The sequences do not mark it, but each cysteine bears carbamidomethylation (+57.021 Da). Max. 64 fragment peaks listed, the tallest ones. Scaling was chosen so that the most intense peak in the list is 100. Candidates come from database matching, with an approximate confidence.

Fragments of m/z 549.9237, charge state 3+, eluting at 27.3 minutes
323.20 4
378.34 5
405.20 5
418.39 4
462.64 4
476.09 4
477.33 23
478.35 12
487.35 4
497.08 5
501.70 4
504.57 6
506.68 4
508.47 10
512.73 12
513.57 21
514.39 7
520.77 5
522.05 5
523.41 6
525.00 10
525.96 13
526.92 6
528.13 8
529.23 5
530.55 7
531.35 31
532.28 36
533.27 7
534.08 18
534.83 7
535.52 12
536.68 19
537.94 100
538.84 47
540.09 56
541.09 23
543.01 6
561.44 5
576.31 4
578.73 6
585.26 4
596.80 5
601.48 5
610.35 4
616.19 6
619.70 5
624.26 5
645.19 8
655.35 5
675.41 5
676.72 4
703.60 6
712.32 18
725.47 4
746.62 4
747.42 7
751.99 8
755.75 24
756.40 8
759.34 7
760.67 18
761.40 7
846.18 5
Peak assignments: y5 = 645.19; y6 = 759.34; y12 2+ = 712.32; y13 2+ = 755.75
Ranked matches:
1. HSANMNFSNHNNVR[Label:13C(6)]: 0.99
Elemental formula: C60[13C]6H100N26O22S | Calculated mass: 1646.7427 Da | Precursor mass error: +4.0 ppm | Share of listed intensity explained: 8% | Cleavages seen: 4 of 13 | Protein: Erbin (Erbin, Q80TH2) | Location: 1022-1035 | Precursor neutral mass: 1646.749 Da | Stretches of unproven order: A3-S8, H10-R14

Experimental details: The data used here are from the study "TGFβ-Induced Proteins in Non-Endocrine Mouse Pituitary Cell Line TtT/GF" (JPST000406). Sample from Mus musculus. Recorded for this sample: strain: TtT/GF; material: cultured cells; silac mix: vehicle (light) and SB431542 TGFβ receptor I inhibitor (heavy); fraction: fraction 23. Proteins were digested with trypsin. MS/MS acquired on LTQ Orbitrap. The fragment scans are low resolution (about ±0.5 m/z).